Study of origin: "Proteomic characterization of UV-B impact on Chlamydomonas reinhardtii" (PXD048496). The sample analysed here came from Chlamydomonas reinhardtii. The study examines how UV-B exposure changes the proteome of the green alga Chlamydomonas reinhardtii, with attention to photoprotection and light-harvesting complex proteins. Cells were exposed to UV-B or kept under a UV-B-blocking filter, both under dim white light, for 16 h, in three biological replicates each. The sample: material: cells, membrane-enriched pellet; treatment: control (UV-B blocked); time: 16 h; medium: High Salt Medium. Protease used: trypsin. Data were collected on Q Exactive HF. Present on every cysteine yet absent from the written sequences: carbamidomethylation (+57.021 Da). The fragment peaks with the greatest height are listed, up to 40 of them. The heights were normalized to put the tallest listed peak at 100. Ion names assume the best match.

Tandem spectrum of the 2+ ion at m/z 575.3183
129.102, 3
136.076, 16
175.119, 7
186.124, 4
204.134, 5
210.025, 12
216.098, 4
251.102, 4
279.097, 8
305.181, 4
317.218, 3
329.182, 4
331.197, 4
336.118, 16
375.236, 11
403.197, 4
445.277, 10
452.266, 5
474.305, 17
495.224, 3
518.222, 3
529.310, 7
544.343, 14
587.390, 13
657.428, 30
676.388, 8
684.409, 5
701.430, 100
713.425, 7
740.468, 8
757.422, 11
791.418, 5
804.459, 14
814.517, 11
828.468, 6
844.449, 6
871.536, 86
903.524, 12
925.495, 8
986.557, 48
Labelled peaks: imm. Y (136.076), y1 (175.119), a2 (251.102), b2 (279.097), b3 (336.118), y3 (375.236), y4 (474.305), y5 (587.390), y6-NH3 (684.409), y6 (701.430), y7 (814.517), y8 (871.536), y9 (986.557)
Sequence: YDGINLVTVR [high, 99%]
Modified residues: none | Molecular formula: C51H84N14O16 | Monoisotopic mass: 1148.6190 Da | Explained intensity: 62% | Bonds covered: 8 of 9 | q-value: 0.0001 | From protein: Isopropylmalate dehydrogenase-like domain-containing protein (CHLRE_02g143250v5, A0A2K3E3Z0) | Residues: 115-124 | Organism: Chlamydomonas reinhardtii | Precursor neutral mass: 1148.622 Da | Order taken from the database: T8-V9